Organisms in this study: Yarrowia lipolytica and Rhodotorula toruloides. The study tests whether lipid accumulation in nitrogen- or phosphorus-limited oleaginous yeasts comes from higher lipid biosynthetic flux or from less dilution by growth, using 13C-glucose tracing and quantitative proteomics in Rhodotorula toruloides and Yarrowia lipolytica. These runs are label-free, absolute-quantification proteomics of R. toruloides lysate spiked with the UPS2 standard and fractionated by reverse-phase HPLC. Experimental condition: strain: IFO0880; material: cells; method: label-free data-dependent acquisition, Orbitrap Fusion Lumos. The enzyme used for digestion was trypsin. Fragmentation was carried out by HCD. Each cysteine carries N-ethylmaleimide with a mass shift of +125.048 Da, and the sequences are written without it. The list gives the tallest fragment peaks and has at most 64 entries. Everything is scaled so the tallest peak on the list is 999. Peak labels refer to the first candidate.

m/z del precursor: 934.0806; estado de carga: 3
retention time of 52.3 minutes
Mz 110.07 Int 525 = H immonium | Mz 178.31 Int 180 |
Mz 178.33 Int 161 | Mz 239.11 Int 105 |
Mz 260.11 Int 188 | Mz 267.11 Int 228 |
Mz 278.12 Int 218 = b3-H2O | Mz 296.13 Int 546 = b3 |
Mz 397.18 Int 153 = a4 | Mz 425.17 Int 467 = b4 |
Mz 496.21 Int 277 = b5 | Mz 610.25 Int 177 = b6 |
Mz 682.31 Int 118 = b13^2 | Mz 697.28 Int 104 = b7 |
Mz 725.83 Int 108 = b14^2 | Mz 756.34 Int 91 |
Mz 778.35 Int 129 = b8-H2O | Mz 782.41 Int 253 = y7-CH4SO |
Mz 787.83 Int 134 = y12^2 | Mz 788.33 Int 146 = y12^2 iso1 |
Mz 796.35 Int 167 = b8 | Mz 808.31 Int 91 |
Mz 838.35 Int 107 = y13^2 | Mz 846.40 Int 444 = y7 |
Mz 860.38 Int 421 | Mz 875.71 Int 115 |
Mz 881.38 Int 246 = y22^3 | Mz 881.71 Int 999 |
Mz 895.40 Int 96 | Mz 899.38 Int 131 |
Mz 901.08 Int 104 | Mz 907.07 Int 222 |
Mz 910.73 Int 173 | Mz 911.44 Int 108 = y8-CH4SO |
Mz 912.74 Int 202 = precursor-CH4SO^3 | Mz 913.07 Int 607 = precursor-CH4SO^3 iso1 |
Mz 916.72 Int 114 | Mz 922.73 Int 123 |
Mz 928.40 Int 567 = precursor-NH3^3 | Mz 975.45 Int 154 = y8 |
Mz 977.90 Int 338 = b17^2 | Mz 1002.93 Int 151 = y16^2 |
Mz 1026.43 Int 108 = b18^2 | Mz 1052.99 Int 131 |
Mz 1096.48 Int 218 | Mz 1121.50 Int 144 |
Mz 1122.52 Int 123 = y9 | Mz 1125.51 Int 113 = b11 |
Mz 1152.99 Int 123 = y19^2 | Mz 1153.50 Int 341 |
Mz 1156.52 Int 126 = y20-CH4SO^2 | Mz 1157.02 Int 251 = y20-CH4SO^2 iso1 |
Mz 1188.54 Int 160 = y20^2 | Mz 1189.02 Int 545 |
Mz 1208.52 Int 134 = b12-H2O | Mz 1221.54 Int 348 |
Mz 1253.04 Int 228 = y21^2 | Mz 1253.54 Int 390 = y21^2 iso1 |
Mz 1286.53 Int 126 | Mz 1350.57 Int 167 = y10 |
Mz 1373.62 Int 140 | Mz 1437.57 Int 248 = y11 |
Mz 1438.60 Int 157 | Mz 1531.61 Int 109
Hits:
1. ASHEANSVSELTHSCFEPNNQM[+15.9949]VK: 0.99
Modifications: oxidation on M22 | Precursor mass error: -1.0 ppm | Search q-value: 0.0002 | Precursor neutral mass: 2799.220 Da | Order not fixed by the main ion series: A1-S2, S9-L11, N19-K24